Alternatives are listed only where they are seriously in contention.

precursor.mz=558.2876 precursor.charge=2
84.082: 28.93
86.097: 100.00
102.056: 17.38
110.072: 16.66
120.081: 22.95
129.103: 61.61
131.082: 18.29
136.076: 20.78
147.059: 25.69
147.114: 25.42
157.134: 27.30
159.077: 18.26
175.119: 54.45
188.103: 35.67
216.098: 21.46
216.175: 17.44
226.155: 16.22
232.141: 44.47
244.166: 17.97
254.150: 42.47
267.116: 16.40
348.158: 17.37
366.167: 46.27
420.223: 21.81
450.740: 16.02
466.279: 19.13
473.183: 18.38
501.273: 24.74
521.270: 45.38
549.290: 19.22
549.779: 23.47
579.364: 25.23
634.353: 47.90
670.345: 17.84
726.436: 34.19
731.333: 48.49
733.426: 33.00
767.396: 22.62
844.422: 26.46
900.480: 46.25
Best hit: NTC(+71.04)FLYKR
How sure: 90%
Elemental formula: C50H78N14O13S
Precursor mass error: +1.2 ppm
Matched intensity: 41%
Bonds covered: 6 of 7
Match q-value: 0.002
Order not shown by the fragments: Y6-K7
Peak labels: 86.10 is imm L/I, 175.12 is y1, 900.48 is y6, 188.10 is a2, 726.44 is y5, 84.08 is imm K-NH3, 579.36 is y4, 501.27 is y7(2+), 549.78 is precursor-NH3(2+), 120.08 is imm F, 216.10 is b2, 136.08 is imm Y, 549.29 is precursor-H2O(2+), 466.28 is y3, 450.74 is y6(2+)

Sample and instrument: Species: Ectocarpus siliculosus. Sample details: strain: Ec32; material: histones from isolated nuclei; extract: acid-extracted histones, SDS-PAGE gel band, protease digest. The peptides come from proteins digested with trypsin. Fragmentation was carried out by HCD, with Q Exactive HF-X as the instrument.